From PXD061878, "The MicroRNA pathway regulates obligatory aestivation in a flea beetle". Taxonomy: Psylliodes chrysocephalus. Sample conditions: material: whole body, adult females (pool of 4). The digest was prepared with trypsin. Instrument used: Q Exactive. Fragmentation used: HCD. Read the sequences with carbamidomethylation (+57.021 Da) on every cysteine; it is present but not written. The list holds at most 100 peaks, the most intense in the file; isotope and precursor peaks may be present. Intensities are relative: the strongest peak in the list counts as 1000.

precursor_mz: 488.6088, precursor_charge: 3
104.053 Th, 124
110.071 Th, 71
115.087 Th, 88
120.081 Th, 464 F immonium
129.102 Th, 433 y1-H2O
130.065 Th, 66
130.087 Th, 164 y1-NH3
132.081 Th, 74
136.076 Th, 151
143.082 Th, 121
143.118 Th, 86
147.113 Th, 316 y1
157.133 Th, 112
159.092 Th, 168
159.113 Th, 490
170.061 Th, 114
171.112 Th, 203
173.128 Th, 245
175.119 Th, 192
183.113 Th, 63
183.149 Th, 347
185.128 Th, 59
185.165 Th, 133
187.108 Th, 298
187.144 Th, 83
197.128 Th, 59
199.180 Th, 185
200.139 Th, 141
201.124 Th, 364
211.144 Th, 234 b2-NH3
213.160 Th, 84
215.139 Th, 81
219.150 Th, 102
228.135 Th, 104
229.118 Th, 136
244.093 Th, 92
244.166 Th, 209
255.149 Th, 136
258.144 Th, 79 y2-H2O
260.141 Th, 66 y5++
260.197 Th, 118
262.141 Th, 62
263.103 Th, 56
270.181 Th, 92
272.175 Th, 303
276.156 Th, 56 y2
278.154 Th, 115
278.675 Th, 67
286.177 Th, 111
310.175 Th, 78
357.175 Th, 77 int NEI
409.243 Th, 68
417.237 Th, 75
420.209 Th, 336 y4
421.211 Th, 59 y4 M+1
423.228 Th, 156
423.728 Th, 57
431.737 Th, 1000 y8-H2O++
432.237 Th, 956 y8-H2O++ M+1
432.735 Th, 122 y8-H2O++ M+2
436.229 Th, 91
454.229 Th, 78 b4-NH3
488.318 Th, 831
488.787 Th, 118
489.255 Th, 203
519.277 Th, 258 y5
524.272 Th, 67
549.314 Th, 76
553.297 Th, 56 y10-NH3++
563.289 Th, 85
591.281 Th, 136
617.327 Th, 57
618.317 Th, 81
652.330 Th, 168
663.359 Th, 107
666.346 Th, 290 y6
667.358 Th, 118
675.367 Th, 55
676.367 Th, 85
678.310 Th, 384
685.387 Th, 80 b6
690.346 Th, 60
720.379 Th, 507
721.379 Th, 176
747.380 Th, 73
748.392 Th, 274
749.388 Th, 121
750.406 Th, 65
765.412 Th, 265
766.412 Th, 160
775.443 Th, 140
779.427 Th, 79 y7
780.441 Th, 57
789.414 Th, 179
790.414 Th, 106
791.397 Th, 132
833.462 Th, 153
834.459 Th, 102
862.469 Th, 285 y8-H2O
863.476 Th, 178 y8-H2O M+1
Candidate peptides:
1) VKNEITLFVGSEK (very strong)
PTMs: none; Monoisotopic mass: 1462.8031 Da; Share of listed intensity explained: 33%; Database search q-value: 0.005; From protein: Indole-3-acetaldehyde oxidase (PSYICH_LOCUS2280, A0A9P0CKE7); Protein's organism: Psylliodes chrysocephalus; Observed mass: 1462.805 Da; Peptide ends: one end was not made by the enzyme